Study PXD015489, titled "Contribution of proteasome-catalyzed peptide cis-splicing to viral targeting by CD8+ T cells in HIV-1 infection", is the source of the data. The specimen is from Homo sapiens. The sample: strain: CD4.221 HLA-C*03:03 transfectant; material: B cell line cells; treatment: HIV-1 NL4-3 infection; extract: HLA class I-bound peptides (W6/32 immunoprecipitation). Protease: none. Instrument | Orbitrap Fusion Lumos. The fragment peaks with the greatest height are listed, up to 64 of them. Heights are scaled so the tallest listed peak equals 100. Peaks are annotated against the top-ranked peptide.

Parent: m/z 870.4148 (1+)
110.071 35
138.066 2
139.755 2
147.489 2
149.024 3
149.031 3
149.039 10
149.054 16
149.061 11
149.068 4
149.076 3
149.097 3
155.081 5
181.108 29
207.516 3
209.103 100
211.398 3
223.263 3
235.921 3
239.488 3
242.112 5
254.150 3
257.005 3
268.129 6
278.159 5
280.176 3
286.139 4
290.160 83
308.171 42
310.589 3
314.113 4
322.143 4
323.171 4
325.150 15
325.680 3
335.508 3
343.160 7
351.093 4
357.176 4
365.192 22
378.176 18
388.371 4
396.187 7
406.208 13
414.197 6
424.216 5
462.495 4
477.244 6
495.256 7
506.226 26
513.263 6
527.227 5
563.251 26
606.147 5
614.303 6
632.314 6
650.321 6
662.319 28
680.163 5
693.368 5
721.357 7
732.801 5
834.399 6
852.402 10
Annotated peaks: 322.143 = y3 +TAM, 506.226 = y5 +PS, 563.251 = y6 +G, 662.319 = y7 +V, 209.103 = b2 +HA, 308.171 = b3 +V, 365.192 = b4 +G, 650.321 = b7 +PST, 721.357 = b8 +A, 632.314 = b7-H2O, 181.108 = a2, 280.176 = a3, 693.368 = a8, 852.402 = precursor-H2O, 155.081 = int. GP, 242.112 = int. GPS, 254.150 = int. VGP, 268.129 = int. PST-H2O, 286.139 = int. PST, 343.160 = int. GPST, 357.176 = int. PSTA, 110.071 = H immonium
Candidate sequences: {"HAVGPSTAM": "99%"}
Modified residues: none
Elemental formula: C36H59N11O12S
Precursor error: +1.1 ppm
Intensity explained: 55%
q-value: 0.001
Source protein: Transcription factor 4 (TCF4, P15884)
Position in protein: 403-411
Organism: Homo sapiens